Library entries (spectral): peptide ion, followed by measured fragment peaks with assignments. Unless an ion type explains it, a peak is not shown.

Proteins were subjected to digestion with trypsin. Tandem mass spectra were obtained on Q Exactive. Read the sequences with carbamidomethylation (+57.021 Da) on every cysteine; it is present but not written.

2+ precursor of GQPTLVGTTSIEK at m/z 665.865
<peaks>
129.10 | 67 "y1-H2O"
147.11 | 12 "y1"
157.10 | 3 "VG internal"
158.09 | 8 "a2"
169.06 | 49 "b2-NH3"
171.11 | 25 "PT-CO internal"
173.13 | 8 "SI-CO internal"
181.10 | 23 "PT-H2O internal"
186.09 | 77 "b2"
199.11 | 44 "PT internal"
201.12 | 4 "SI internal"
215.14 | 3 "TL internal"
258.15 | 8 "y2-H2O"
276.16 | 14 "y2"
294.18 | 30 "PTL-H2O internal"
312.19 | 28 "PTL internal"
366.18 | 3 "b4-H2O"
389.24 | 3 "y3"
411.26 | 18 "PTLV internal"
476.27 | 4 "y4"
480.25 | 3 "b5-NH3"
497.27 | 4 "b5"
564.31 | 9 "y11-H2O(2+)"
573.33 | 91 "y11(2+)"
577.32 | 7 "y5"
596.34 | 3 "b6"
678.37 | 12 "y6"
735.39 | 100 "y7"
816.45 | 4 "y8-H2O"
834.46 | 81 "y8"
947.54 | 50 "y9"
1048.59 | 30 "y10"
1145.65 | 89 "y11"
</peaks>
Conf.: 0.99